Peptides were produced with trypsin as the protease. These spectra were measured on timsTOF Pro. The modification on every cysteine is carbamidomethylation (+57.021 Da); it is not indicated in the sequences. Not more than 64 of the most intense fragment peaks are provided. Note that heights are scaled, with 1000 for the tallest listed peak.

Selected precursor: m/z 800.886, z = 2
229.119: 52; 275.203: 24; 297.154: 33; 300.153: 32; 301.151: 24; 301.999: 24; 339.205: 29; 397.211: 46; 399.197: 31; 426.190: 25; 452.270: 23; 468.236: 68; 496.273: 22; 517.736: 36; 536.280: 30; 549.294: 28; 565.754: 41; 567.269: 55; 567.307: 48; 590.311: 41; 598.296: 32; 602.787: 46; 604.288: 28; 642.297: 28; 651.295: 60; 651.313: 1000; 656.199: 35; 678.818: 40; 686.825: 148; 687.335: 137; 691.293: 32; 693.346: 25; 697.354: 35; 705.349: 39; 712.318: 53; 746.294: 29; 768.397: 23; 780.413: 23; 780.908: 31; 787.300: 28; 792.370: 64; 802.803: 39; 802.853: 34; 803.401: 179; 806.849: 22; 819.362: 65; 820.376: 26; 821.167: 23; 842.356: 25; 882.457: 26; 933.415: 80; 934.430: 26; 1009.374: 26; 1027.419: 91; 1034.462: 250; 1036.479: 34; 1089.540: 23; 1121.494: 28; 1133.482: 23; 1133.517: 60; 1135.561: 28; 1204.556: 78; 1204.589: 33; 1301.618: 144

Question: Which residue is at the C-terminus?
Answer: The residue is lysine (K).

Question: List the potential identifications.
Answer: DLAPAVTNNDEADKK (0.99)

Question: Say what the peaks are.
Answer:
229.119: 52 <b2>; 275.203: 24 <y2>; 297.154: 33 <?>; 300.153: 32 <b3>; 301.151: 24 <?>; 301.999: 24 <?>; 339.205: 29 <?>; 397.211: 46 <b4>; 399.197: 31 <?>; 426.190: 25 <?>; 452.270: 23 <?>; 468.236: 68 <b5>; 496.273: 22 <?>; 517.736: 36 <y9²⁺>; 536.280: 30 <?>; 549.294: 28 <b6-H2O>; 565.754: 41 <?>; 567.269: 55 <y10²⁺>; 567.307: 48 <b6>; 590.311: 41 <y5>; 598.296: 32 <?>; 602.787: 46 <y11²⁺>; 604.288: 28 <?>; 642.297: 28 <?>; 651.295: 60 <?>; 651.313: 1000 <y12²⁺>; 656.199: 35 <?>; 678.818: 40 <?>; 686.825: 148 <y13²⁺>; 687.335: 137 <?>; 691.293: 32 <?>; 693.346: 25 <?>; 697.354: 35 <?>; 705.349: 39 <?>; 712.318: 53 <?>; 746.294: 29 <?>; 768.397: 23 <?>; 780.413: 23 <?>; 780.908: 31 <?>; 787.300: 28 <?>; 792.370: 64 <p-NH3²⁺>; 802.803: 39 <?>; 802.853: 34 <?>; 803.401: 179 <?>; 806.849: 22 <?>; 819.362: 65 <y7>; 820.376: 26 <?>; 821.167: 23 <?>; 842.356: 25 <?>; 882.457: 26 <?>; 933.415: 80 <y8>; 934.430: 26 <?>; 1009.374: 26 <?>; 1027.419: 91 <?>; 1034.462: 250 <y9>; 1036.479: 34 <?>; 1089.540: 23 <?>; 1121.494: 28 <?>; 1133.482: 23 <?>; 1133.517: 60 <y10>; 1135.561: 28 <?>; 1204.556: 78 <y11>; 1204.589: 33 <?>; 1301.618: 144 <y12>

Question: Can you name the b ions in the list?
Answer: b2, b3, b4, b5 and b6.

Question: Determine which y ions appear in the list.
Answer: y2, y5, y7, y8, y9, y10, y11, y12 and y13.